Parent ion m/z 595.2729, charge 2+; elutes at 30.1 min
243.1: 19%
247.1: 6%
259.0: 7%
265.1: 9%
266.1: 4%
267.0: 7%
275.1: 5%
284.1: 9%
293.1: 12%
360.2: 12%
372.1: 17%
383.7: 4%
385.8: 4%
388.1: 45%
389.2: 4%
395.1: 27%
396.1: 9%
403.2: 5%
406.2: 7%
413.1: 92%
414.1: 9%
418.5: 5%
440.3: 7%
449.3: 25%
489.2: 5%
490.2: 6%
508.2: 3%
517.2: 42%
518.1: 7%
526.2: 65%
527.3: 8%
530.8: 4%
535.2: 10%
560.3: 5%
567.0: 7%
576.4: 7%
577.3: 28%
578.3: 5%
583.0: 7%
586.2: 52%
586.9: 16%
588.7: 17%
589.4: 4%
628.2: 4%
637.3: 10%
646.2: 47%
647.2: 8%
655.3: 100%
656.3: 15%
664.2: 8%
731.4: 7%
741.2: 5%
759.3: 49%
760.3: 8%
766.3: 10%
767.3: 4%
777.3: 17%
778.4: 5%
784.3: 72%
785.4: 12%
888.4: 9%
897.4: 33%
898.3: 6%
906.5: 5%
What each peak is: 284.1 -> y2 +QH | 413.1 -> y3 +E | 526.2 -> y4 +I | 655.3 -> y5 +E | 784.3 -> y6 +E | 897.4 -> y7 +L | 449.3 -> y7 2+ | 530.8 -> y8 2+ +Y | 293.1 -> b2 +EY | 406.2 -> b3 +L | 535.2 -> b4 +E | 664.2 -> b5 +E | 777.3 -> b6 +I | 906.5 -> b7 +E | 267.0 -> y2-NH3 | 395.1 -> y3-H2O | 508.2 -> y4-H2O | 637.3 -> y5-H2O | 766.3 -> y6-H2O | 275.1 -> b2-H2O | 388.1 -> b3-H2O | 517.2 -> b4-H2O | 646.2 -> b5-H2O | 759.3 -> b6-H2O | 888.4 -> b7-H2O | 265.1 -> a2 | 586.2 -> precursor-H2O 2+ | 389.2 -> b3-H2O isotope | 414.1 -> y3 isotope | 518.1 -> b4-H2O isotope | 527.3 -> y4 isotope | 647.2 -> b5-H2O isotope | 656.3 -> y5 isotope | 760.3 -> b6-H2O isotope | 778.4 -> b6 isotope | 785.4 -> y6 isotope | 898.3 -> y7 isotope
ID: EYLEEIEQH
How sure: confident
Modifications: none
Chemical formula: C52H76N12O20
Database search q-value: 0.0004
Order not fixed by the main ion series: Q8-H9

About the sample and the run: For these measurements the instrument was Orbitrap Fusion ETD and fragmentation was done by CID. The fragment scans are low resolution (about ±0.5 m/z). The peptides are synthetic standards.